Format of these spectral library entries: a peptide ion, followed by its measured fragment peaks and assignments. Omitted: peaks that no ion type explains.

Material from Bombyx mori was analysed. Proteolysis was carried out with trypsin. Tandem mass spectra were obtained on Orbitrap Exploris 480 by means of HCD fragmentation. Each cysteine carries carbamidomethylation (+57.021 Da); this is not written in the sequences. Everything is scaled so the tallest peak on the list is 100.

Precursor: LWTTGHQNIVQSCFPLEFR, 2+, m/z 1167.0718
[175.119,41] [y1]
[272.176,16] [a2]
[300.171,22] [b2]
[322.188,66] [y2]
[451.230,13] [y3]
[644.336,12] [y5-NH3]
[661.370,77] [y5]
[668.356,33] [a6]
[678.334,13] [b6-H2O]
[696.346,35] [b6]
[808.443,26] [y6]
[824.405,38] [b7]
[887.941,27] [y14 2+]
[916.447,15] [y15 2+]
[938.452,32] [b8]
[966.971,15] [y16 2+]
[968.461,24] [y7]
[1008.995,10] [y17-NH3 2+]
[1017.500,25] [y17 2+]
[1023.537,11] [a9]
[1051.541,36] [b9]
[1055.496,63] [y8]
[1110.537,13] [y18 2+]
[1150.605,29] [b10]
[1158.068,13] [prec-H2O 2+]
[1158.578,42] [prec-NH3 2+]
[1183.559,82] [y9]
[1278.652,13] [b11]
[1282.630,100] [y10]
[1395.716,32] [y11]
[1509.749,84] [y12]
[1620.795,22] [y13-NH3]
[1637.816,79] [y13]
[1672.794,11] [b14]
[1774.888,15] [y14]
[1831.898,24] [y15]
[1932.936,14] [y16]
Match confidence: 90%